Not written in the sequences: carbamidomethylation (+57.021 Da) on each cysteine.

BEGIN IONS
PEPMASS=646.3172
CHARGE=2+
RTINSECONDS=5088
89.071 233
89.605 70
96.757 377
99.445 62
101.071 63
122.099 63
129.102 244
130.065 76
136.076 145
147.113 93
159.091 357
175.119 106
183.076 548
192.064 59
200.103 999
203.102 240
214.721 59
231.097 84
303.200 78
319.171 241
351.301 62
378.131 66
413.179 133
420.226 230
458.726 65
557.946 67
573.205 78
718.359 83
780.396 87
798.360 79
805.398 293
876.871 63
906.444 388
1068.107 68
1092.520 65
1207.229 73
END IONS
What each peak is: 147.113 (y1+ +K), 303.200 (y3+ +VG), 718.359 (y8+), 805.398 (y9+ +S), 906.444 (y10+ +T), 1092.520 (y11+ +W), 200.103 (b2+ +AQ), 129.102 (y1-H2O+), 183.076 (b2-NH3+), 101.071 (immonium Q), 159.091 (immonium W)
Putative peptide: AQWTSASEGAVGK
Est. probability: 0.99
Next best: none close
Monoisotopic mass: 1290.6204 Da; Matched intensity: 53%; Backbone bonds with an ion: 6 of 12; From protein: Armadillo repeat-containing protein 4 (TRIADDRAFT_63243, B3RRF6); Protein positions: 9-21; Precursor neutral mass: 1290.620 Da; Order not shown by the fragments: A1-Q2, A6-A10, V11-G12

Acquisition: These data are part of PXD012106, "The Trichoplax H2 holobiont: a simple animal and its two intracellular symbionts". Species sampled: Trichoplax sp. H2. Experimental condition: material: whole animals. Digestion of the proteins employed trypsin. For these measurements the instrument was Q Exactive and fragmentation was done by HCD.